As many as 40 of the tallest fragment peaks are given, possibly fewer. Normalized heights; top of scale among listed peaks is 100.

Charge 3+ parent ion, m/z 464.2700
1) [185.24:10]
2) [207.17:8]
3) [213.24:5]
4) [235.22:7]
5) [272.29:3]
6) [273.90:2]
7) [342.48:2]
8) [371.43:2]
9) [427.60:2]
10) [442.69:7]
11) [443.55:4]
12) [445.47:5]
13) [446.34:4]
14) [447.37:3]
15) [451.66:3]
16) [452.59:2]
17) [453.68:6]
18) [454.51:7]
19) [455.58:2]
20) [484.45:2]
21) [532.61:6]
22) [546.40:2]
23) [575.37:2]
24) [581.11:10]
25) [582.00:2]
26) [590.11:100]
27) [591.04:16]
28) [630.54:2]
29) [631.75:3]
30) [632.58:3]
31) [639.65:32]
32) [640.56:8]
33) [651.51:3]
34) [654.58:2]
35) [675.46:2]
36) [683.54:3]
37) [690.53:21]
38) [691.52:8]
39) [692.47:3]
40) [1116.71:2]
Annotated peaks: 546.40 = y4, 675.46 = y5 +E, 532.61 = y8²⁺ +KFL, 590.11 = y9²⁺ +D, 639.65 = y10²⁺ +V, 213.24 = b2 +LV, 1116.71 = b9, 581.11 = y9-H2O²⁺, 630.54 = y10-H2O²⁺, 185.24 = a2
Best hit: LVDKFLED[Carbamidomethyl]VKK (low); alternatively LVDKFLEDVK[Carbamidomethyl]K (very low); alternatively LVDKFLE[Carbamidomethyl]DVKK (very low)
The fragments leave the site open.
Neutral mass: 1389.788 Da

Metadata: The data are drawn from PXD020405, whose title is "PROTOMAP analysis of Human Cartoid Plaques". Material from Homo sapiens was analysed. The sample: material: carotid atherosclerotic plaque tissue; clinical group: carotid atherosclerosis; method: SDS-PAGE in-gel tryptic digest, label-free LC-MS/MS; fraction: gel band 10. The protein sample was treated with trypsin for digestion. Fragmentation was carried out by CID. Fragments were measured at unit resolution, so match them within 0.5 m/z.